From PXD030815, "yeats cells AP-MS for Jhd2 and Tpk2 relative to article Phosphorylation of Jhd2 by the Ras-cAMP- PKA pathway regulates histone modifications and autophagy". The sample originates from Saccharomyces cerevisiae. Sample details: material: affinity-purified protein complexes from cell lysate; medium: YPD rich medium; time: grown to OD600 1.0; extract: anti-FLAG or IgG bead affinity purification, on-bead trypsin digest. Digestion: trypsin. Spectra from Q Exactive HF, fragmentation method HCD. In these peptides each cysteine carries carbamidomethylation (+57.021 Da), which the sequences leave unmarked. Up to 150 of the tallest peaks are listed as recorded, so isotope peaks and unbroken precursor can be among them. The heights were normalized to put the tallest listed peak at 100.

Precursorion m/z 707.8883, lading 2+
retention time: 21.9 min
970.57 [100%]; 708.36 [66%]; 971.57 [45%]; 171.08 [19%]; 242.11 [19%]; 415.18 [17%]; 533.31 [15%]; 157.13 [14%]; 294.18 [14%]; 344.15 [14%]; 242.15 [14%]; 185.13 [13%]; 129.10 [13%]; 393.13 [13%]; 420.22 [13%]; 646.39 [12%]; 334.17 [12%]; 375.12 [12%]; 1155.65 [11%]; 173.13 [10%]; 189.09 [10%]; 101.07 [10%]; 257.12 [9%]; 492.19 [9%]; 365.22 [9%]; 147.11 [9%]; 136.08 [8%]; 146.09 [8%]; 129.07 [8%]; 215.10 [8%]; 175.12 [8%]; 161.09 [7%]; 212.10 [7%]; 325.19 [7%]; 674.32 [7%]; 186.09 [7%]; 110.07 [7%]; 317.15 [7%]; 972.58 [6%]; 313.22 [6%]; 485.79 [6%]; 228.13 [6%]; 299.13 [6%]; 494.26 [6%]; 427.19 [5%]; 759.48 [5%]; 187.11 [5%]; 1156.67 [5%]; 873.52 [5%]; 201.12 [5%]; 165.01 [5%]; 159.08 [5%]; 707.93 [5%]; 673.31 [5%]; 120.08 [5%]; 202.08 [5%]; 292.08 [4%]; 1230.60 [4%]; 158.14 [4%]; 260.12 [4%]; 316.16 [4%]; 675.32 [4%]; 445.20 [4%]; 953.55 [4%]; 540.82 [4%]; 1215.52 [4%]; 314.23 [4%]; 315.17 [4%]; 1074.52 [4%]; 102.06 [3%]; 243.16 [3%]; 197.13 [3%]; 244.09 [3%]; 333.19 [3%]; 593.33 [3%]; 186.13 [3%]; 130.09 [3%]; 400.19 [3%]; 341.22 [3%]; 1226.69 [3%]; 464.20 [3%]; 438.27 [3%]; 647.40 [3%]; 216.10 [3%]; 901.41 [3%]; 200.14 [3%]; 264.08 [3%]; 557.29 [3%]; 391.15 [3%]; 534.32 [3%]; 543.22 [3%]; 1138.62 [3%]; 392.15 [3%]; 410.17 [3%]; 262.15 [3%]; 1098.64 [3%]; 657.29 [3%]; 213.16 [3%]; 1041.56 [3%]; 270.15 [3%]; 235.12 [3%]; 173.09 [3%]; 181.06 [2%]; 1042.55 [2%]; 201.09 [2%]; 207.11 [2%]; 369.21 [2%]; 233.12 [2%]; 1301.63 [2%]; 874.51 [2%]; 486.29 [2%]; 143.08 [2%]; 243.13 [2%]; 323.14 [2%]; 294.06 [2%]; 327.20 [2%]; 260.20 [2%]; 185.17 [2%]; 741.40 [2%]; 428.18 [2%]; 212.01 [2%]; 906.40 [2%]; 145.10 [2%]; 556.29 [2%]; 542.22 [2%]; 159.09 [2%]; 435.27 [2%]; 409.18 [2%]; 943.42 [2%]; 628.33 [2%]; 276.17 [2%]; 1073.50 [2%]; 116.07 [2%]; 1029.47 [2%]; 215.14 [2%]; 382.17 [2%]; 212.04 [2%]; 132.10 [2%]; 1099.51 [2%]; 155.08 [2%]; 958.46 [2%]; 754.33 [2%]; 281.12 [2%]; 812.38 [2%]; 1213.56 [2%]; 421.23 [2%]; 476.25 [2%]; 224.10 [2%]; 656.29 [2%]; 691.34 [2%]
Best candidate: TSAGQPNLLLSASR, almost certain, 99%
Calculated monoisotopic mass: 1413.7576 Da; Cleavages seen: 12 of 13; Protein: Small ribosomal subunit protein RACK1 (ASC1, P38011); Location: 25-38; Species: Saccharomyces cerevisiae; Specificity: one end was not made by the enzyme; Order not shown by the fragments: T1-S2
Interpreted peaks: 970.57 [y9] | 971.57 [y9 isotope] | 171.08 [b2-H2O] | 242.11 [b3-H2O] | 533.31 [y5] | 420.22 [y4] | 646.39 [y6] | 1155.65 [y11] | 189.09 [b2] | 101.07 [imm(Q)] | 257.12 [AGQ internal] | 175.12 [y1] | 161.09 [a2] | 325.19 [PNL internal] | 317.15 [b4] | 972.58 [y9 2nd isotope] | 485.79 [y9++] | 299.13 [b4-H2O] | 427.19 [b5-H2O] | 759.48 [y7] | 873.52 [y8] | 260.12 [b3] | 316.16 [y3-NH3] | 445.20 [b5] | 953.55 [y9-NH3] | 540.82 [y10-H2O++] | 333.19 [y3] | 341.22 [NLL internal] | 1226.69 [y12] | 438.27 [PNLL internal] | 647.40 [y6 isotope] | 216.10 [SAG internal] | 1138.62 [y11-NH3] | 262.15 [y2] | 486.29 [y9++ isotope] | 428.18 [b5-NH3]